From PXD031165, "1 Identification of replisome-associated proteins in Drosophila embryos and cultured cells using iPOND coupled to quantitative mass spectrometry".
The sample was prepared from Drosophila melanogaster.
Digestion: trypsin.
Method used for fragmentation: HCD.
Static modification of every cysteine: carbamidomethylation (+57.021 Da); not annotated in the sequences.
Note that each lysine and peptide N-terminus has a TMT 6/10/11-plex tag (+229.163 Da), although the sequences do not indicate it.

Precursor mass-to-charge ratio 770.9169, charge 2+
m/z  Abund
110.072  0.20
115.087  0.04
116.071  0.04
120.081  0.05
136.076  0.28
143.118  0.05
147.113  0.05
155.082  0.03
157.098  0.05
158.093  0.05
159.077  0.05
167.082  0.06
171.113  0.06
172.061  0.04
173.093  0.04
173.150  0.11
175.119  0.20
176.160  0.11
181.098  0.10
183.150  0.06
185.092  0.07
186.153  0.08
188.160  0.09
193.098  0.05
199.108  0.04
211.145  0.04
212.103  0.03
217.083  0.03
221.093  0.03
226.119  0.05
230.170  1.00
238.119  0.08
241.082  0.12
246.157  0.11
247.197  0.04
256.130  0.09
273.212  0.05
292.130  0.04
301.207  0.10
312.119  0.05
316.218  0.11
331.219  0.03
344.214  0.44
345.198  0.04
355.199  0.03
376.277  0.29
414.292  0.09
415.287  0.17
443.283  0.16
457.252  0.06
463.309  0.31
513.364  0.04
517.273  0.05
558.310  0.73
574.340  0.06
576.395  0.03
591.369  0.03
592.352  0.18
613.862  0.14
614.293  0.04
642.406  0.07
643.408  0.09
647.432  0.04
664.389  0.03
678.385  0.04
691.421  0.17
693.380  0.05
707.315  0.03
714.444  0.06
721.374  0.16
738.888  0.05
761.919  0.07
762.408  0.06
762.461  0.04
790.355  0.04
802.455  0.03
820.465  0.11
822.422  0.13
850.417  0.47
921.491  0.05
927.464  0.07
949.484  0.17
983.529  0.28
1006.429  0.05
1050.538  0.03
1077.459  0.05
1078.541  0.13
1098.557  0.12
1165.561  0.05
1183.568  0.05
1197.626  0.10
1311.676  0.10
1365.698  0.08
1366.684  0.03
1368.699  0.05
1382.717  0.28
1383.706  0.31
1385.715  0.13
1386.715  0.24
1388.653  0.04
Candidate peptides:
#1 NVDYEVQ(deam)SK (0.99)
PTMs: deamidation on Q7 | Formula: C62[13C]8H111N13[15N]2O23 | Theoretical neutral mass: 1539.8186 Da | Error: +0.4 ppm | Share of listed intensity explained: 52% | Taxon: Drosophila melanogaster | Order not fixed by the main ion series: none
Matched peaks: 136.076: Y immonium; 217.083: internal Q(deam)S; 230.170: cleaved tag; 316.218: a1; 344.214: b1; 376.277: y1; 415.287: a2; 443.283: b2; 463.309: y2; 558.310: b3; 574.340: y3-H2O; 592.352: y3; 691.421: y4; 693.380: a4; 721.374: b4; 761.919: parent-H2O²⁺; 762.408: parent-NH3²⁺; 802.455: y5-H2O; 820.465: y5; 822.422: a5; 850.417: b5; 921.491: a6; 949.484: b6; 983.529: y6; 1098.557: y7; 1165.561: b8; 1197.626: y8